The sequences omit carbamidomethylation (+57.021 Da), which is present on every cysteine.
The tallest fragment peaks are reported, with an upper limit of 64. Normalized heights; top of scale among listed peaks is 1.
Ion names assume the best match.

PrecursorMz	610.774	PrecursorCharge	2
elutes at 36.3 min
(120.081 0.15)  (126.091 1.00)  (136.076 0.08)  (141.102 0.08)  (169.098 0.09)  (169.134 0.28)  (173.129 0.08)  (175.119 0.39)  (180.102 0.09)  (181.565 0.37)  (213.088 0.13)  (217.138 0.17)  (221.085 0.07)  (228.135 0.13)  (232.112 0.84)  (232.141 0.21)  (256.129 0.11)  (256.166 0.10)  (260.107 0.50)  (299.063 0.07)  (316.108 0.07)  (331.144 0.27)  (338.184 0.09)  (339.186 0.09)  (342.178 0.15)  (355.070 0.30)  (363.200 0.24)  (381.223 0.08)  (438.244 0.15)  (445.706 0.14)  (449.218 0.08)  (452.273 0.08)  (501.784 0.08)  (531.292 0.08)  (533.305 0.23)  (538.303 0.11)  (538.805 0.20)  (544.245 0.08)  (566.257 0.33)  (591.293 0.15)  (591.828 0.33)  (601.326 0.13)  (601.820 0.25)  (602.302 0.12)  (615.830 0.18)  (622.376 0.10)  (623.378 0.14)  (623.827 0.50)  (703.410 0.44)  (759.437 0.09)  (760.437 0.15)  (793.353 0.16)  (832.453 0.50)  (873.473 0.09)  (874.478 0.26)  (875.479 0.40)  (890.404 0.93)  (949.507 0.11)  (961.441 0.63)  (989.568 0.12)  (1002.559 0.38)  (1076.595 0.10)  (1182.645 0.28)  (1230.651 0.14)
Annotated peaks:
175.12,y1
232.14,y2
591.29,y5
793.35,y7
890.40,y8
445.71,y8^2+
961.44,y9
260.11,b2
331.14,b3
232.11,a2
256.13,internal APS
544.25,internal PSDMI
Top candidate: CVAPSDMIDGR
Posterior probability: 99%
Not ruled out: none found
Modified residues: only the fixed ones
Matched intensity: 30%
Bonds covered: 6 of 10
Source protein: Delta-aminolevulinic acid dehydratase (HEM2, P05373)
Measured neutral mass: 1219.533 Da
Specificity: one end was not made by the enzyme

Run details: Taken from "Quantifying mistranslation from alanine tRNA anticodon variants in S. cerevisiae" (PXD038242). The analysed material came from Saccharomyces cerevisiae. Recorded for this sample: material: cells; medium: medium lacking leucine and uracil. The digesting enzyme was trypsin. Fragmentation: HCD; instrument: Orbitrap Eclipse.